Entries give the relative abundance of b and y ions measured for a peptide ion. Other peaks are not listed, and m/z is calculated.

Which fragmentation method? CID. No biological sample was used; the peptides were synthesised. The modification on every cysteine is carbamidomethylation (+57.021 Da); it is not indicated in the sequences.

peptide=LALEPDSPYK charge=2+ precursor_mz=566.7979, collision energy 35
[
185.128/7 b2
298.213/9 b3
305.148/1 y5 2+
310.176/1 y2
353.674/3 y6 2+
407.229/2 y3
418.195/1 y7 2+
427.255/32 b4
474.737/24 y8 2+
494.261/3 y4
510.256/1 y9 2+
524.308/1 b5
609.288/1 y5
639.335/3 b6
706.341/100 y6
726.367/2 b7
823.420/1 b8
835.383/25 y7
948.467/37 y8
986.483/1 b9
1019.504/4 y9
]

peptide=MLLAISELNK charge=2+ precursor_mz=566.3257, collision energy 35
[
245.132/35 b2
261.156/6 y2
295.661/1 y5 2+
352.203/1 y6 2+
358.216/31 b3
374.240/5 y3
387.721/1 y7 2+
429.253/37 b4
444.263/12 y8 2+
500.806/2 y9 2+
503.282/16 y4
542.337/50 b5
590.314/72 y5
629.369/10 b6
703.398/62 y6
758.412/5 b7
774.436/65 y7
871.496/8 b8
887.520/100 y8
985.539/6 b9
1000.604/6 y9
]

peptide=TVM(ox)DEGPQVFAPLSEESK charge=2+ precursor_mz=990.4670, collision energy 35
[
348.159/1 b3
363.187/2 y3
463.186/2 b4
492.230/3 y4
504.256/1 y9 2+
553.790/1 y10 2+
579.262/9 y5
592.228/4 b5
617.819/1 y11 2+
649.250/4 b6
666.346/1 y12 2+
692.346/2 y6
746.303/1 b7
789.399/100 y7
816.891/1 y15 2+
860.436/56 y8
874.361/5 b8
973.430/33 b9
1007.504/54 y9
1106.573/12 y10
1120.498/20 b10
1191.535/30 b11
1234.631/1 y11
1288.588/1 b12
1331.684/21 y12
1388.706/24 y13
1401.672/5 b13
1488.704/2 b14
1517.748/4 y14
1617.746/2 b15
1632.775/5 y15
1746.789/1 b16
1779.811/1 y16
1833.821/1 b17
]

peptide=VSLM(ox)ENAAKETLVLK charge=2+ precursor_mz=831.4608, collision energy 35
[
260.197/27 y2
300.192/3 b3
359.265/20 y3
447.227/11 b4
451.289/2 y8 2+
472.349/19 y4
480.745/2 b9 2+
486.808/4 y9 2+
543.830/17 y10 2+
545.266/7 b10 2+
573.397/43 y5
576.270/8 b5
595.790/20 b11 2+
608.351/9 y11 2+
652.332/31 b12 2+
681.869/64 y12 2+
690.313/9 b6
701.866/34 b13 2+
702.440/54 y6
738.411/100 y13 2+
758.408/28 b14 2+
761.350/23 b7
781.927/66 y14 2+
901.572/57 y8
960.482/14 b9
972.609/48 y9
1086.652/79 y10
1089.525/30 b10
1190.572/16 b11
1215.694/62 y11
1303.656/32 b12
1362.730/12 y12
1402.725/73 b13
1475.814/1 y13
1515.809/36 b14
]

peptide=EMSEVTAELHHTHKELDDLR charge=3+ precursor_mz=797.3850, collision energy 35
[
261.090/1 b2
288.203/96 y2
316.174/3 y5 2+
348.122/1 b3
403.230/11 y3
477.165/4 b4
513.272/7 y8 2+
518.257/1 y4
563.796/8 y9 2+
564.255/8 b10 2+
576.233/4 b5
631.341/5 y5
632.326/17 y10 2+
632.785/17 b11 2+
677.281/3 b6
683.309/7 b12 2+
700.855/13 y11 2+
748.318/5 b7
757.397/19 y12 2+
760.384/11 y6
821.918/12 y13 2+
857.437/35 y14 2+
877.361/1 b8
880.407/2 b15 2+
888.479/6 y7
907.961/100 y15 2+
936.949/1 b16 2+
990.445/2 b9
994.463/14 b17 2+
1022.016/19 y17 2+
1025.537/5 y8
1065.532/61 y18 2+
1108.518/4 b19 2+
1126.585/3 y9
1127.504/6 b10
1131.053/2 y19 2+
1263.644/1 y10
1264.563/5 b11
1365.610/1 b12
1400.703/1 y11
1502.669/1 b13
1513.787/1 y12
1630.764/1 b14
1642.830/1 y13
]

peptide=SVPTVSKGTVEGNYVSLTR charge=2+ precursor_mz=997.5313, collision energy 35
[
385.208/3 b4
389.251/1 y3
429.240/1 b9 2+
476.283/4 y4
478.774/1 b10 2+
484.277/1 b5
543.295/1 b11 2+
571.309/1 b6
575.351/3 y5
648.333/1 y12 2+
699.404/1 b7
710.359/1 b14 2+
712.381/4 y13 2+
738.414/3 y6
755.897/3 y14 2+
756.425/5 b8
803.410/1 b16 2+
805.431/5 y15 2+
852.457/3 y7
855.955/2 y16 2+
857.473/4 b9
859.952/1 b17 2+
904.481/100 y17 2+
909.479/15 y8
910.475/6 b18 2+
954.015/4 y18 2+
956.541/7 b10
1038.521/16 y9
1085.584/3 b11
1137.590/8 y10
1142.605/1 b12
1238.638/6 y11
1256.648/1 b13
1295.659/43 y12
1419.711/1 b14
1423.754/9 y13
1510.786/15 y14
1518.780/2 b15
1605.812/1 b16
1609.854/1 y15
1710.902/1 y16
1718.896/1 b17
1807.955/2 y17
1819.944/3 b18
]

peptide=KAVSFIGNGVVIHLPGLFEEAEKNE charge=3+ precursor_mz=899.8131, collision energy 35
[
260.124/1 y4 2+
262.103/1 y2
267.158/1 b5 2+
299.208/1 b3
352.211/1 b7 2+
360.164/1 y6 2+
386.240/1 b4
390.198/4 y3
409.232/1 b8 2+
437.743/1 b9 2+
487.277/1 b10 2+
498.219/2 y8 2+
519.241/4 y4
533.308/4 b5
536.811/2 b11 2+
583.272/2 y10 2+
590.278/4 y5
593.353/1 b12 2+
631.799/4 y11 2+
646.392/9 b6
661.883/73 b13 2+
688.341/5 y12 2+
703.414/2 b7
718.425/75 b14 2+
719.321/15 y6
756.870/10 y13 2+
766.951/3 b15 2+
795.462/4 b16 2+
813.412/6 y14 2+
817.457/7 b8
848.363/4 y7
852.004/16 b17 2+
862.946/6 y15 2+
874.478/6 b9
912.481/1 y16 2+
925.538/9 b18 2+
940.991/4 y17 2+
973.547/9 b10
990.059/7 b19 2+
995.432/7 y8
998.013/6 y18 2+
1026.523/26 y19 2+
1054.581/16 b20 2+
1072.615/17 b11
1083.066/17 y20 2+
1090.099/18 b21 2+
1108.516/3 y9
1154.620/46 b22 2+
1156.600/12 y21 2+
1165.537/4 y10
1185.699/31 b12
1200.116/22 y22 2+
1218.668/19 b23 2+
1249.650/17 y23 2+
1262.590/100 y11
1275.689/3 b24 2+
1285.168/29 y24 2+
1322.758/4 b13
1375.674/12 y12
1435.842/6 b14
1512.733/7 y13
1532.895/1 b15
1589.916/1 b16
1625.817/2 y14
1703.000/1 b17
1724.885/1 y15
1823.954/1 y16
1850.069/1 b18
1880.975/1 y17
]

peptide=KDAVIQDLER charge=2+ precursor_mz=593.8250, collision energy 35
[
175.119/3 y1
244.129/16 b2
264.163/1 b5 2+
304.162/3 y2
315.166/6 b3
328.192/1 b6 2+
330.669/1 y5 2+
387.211/2 y6 2+
414.235/12 b4
417.246/38 y3
436.745/1 y7 2+
442.248/1 b8 2+
472.264/1 y8 2+
527.319/16 b5
529.777/2 y9 2+
532.273/19 y4
655.377/4 b6
660.331/52 y5
770.404/29 b7
773.415/100 y6
872.484/27 y7
883.488/3 b8
943.521/47 y8
1012.531/10 b9
1058.548/79 y9
]

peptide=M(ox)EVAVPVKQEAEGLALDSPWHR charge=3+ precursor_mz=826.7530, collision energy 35
[
277.085/6 b2
298.159/1 y4 2+
312.178/5 y2
341.675/3 y5 2+
376.154/14 b3
399.188/1 y6 2+
447.191/14 b4
455.730/3 y7 2+
491.249/4 y8 2+
498.257/3 y3
546.259/17 b5
564.292/1 b10 2+
576.301/4 y10 2+
595.310/13 y4
640.823/2 y11 2+
643.312/4 b6
664.332/2 b12 2+
676.341/4 y12 2+
682.342/36 y5
692.842/7 b13 2+
742.380/6 b7
749.385/7 b14 2+
784.903/11 b15 2+
797.369/38 y6
841.445/5 b16 2+
870.475/1 b8
898.959/2 b17 2+
910.453/26 y7
918.474/1 y16 2+
942.475/4 b18 2+
967.000/100 y17 2+
981.490/23 y8
991.001/1 b19 2+
998.534/2 b9
1016.534/21 y18 2+
1052.053/46 y19 2+
1094.574/3 y9
1101.587/20 y20 2+
1127.577/2 b10
1151.596/7 y10
1152.570/20 b21 2+
1198.614/2 b11
1280.638/3 y11
1327.656/3 b12
1351.675/2 y12
1384.678/2 b13
1480.718/1 y13
1497.762/1 b14
1568.799/2 b15
1608.776/1 y14
1681.883/1 b16
1796.910/1 b17
]

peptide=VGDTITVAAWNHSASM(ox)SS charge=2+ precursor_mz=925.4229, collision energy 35
[
272.124/2 b3
340.117/5 y3
373.172/3 b4
427.149/12 y4
486.256/7 b5
498.186/3 y5
547.222/1 y10 2+
585.218/12 y6
587.304/8 b6
632.275/1 y12 2+
633.317/1 b12 2+
682.799/2 y13 2+
686.372/24 b7
712.352/4 b14 2+
722.277/22 y7
739.341/25 y14 2+
757.409/18 b8
789.865/6 y15 2+
828.446/19 b9
829.386/46 b16 2+
836.320/50 y8
872.902/60 b17 2+
875.889/11 y17 2+
1014.525/10 b10
1022.400/77 y9
1093.437/76 y10
1128.568/10 b11
1164.474/100 y11
1263.542/25 y12
1265.627/12 b12
1352.659/7 b13
1364.590/47 y13
1423.696/57 b14
1477.674/3 y14
1510.729/14 b15
1657.764/1 b16
1750.770/1 y17
]

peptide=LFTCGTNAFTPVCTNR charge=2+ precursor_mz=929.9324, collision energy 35
[
289.162/1 y2
362.207/1 b3
390.210/3 y3
497.742/1 y8 2+
522.238/1 b4
533.261/2 y9 2+
550.240/18 y4
579.260/1 b5
590.282/1 y10 2+
649.309/2 y5
669.317/1 y12 2+
680.307/2 b6
746.361/100 y6
749.332/6 y13 2+
794.350/4 b7
799.856/12 y14 2+
847.409/54 y7
865.387/8 b8
873.390/2 y15 2+
994.477/38 y8
1012.456/12 b9
1065.515/12 y9
1113.503/20 b10
1179.557/9 y10
1210.556/1 b11
1280.605/3 y11
1309.625/6 b12
1337.627/7 y12
1469.655/2 b13
1497.657/1 y13
1570.703/1 b14
1598.705/1 y14
1684.746/2 b15
]

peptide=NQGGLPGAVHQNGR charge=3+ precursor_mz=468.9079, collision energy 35
[
175.119/1 y1
232.140/1 y2
243.109/11 b2
300.130/1 b3
306.154/1 y5 2+
346.183/1 y3
355.688/1 y6 2+
357.152/1 b4
391.207/1 y7 2+
419.718/3 y8 2+
474.242/1 y4
524.786/3 y10 2+
530.270/1 b11 2+
553.297/10 y11 2+
567.289/1 b6
581.807/100 y12 2+
587.292/1 b12 2+
611.301/4 y5
615.802/1 b13 2+
624.310/1 b7
645.837/1 y13 2+
695.347/1 b8
710.369/1 y6
781.406/1 y7
794.416/1 b9
838.428/1 y8
935.481/1 y9
]

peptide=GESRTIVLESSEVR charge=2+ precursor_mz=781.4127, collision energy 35
[
274.103/10 b3
274.187/10 y2
372.206/1 b7 2+
403.230/1 y3
410.214/1 y7 2+
428.748/1 b8 2+
430.204/2 b4
490.262/1 y4
493.269/1 b9 2+
516.290/1 y9 2+
531.252/1 b5
536.785/1 b10 2+
577.294/11 y5
580.301/1 b11 2+
644.336/1 b6
644.823/1 b12 2+
644.865/1 y11 2+
688.381/100 y12 2+
694.357/1 b13 2+
706.337/4 y6
743.405/3 b7
752.902/3 y13 2+
819.421/7 y7
856.489/2 b8
918.489/7 y8
985.531/10 b9
1031.573/4 y9
1072.563/1 b10
1132.621/7 y10
1159.595/1 b11
1288.638/15 b12
1288.722/15 y11
1375.754/1 y12
1387.706/3 b13
1504.797/1 y13
]

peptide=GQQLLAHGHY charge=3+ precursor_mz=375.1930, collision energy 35
[
160.074/1 y2 2+
182.081/3 y1
186.087/17 b2
257.114/2 y4 2+
292.632/2 y5 2+
314.146/3 b3
319.140/1 y2
349.174/7 y6 2+
374.709/1 b7 2+
376.162/1 y3
403.219/1 b8 2+
405.716/13 y7 2+
427.230/1 b4
469.746/100 y8 2+
471.749/3 b9 2+
513.220/1 y4
533.775/1 y9 2+
540.314/1 b5
584.258/1 y5
611.351/1 b6
697.342/1 y6
748.410/1 b7
810.426/1 y7
]